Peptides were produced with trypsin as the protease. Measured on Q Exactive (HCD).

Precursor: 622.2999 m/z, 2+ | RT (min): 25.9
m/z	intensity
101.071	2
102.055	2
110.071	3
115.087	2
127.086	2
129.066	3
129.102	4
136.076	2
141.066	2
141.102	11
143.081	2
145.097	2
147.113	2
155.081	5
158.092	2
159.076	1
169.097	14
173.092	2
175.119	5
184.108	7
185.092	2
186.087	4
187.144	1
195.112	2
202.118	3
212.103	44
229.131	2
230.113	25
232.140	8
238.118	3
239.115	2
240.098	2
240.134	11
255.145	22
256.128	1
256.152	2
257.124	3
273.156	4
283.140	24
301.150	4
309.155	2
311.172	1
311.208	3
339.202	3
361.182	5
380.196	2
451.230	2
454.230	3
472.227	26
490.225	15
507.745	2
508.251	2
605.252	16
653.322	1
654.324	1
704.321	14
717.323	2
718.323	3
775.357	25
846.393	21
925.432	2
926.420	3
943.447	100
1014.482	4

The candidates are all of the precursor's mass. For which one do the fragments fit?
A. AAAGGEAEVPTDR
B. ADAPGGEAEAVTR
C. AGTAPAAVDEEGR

AGTAPAAVDEEGR, choice C. Ion matches (b and y): 2 for A, 1 for B and 15 for C.

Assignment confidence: near certain, 99%
Ions assigned:
y1: 175.119
y2: 232.140
y3: 361.182
y4: 490.225
y5: 605.252
y6: 704.321
y7: 775.357
y8: 846.393
y9: 943.447
y9++: 472.227
y10: 1014.482
y10++: 507.745
b2: 129.066
b3: 230.113
b4: 301.150
y1-NH3: 158.092
y9-H2O: 925.432
y9-NH3: 926.420
b3-H2O: 212.103
b4-H2O: 283.140
b5-H2O: 380.196
b6-H2O: 451.230
a2: 101.071
a3: 202.118
a4: 273.156
internal-AA-CO: 115.087
internal-GT-H2O: 141.066
internal-AP-CO: 141.102
internal-AA: 143.081
internal-TA-CO: 145.097
internal-TA-H2O: 155.081
internal-GT: 159.076
internal-AP: 169.097
internal-TA: 173.092
internal-APA: 240.134
internal-APAA: 311.172
internal-PAAV: 339.202
internal-PAAVD: 454.230
immonium E: 102.055
y10++ M+1: 508.251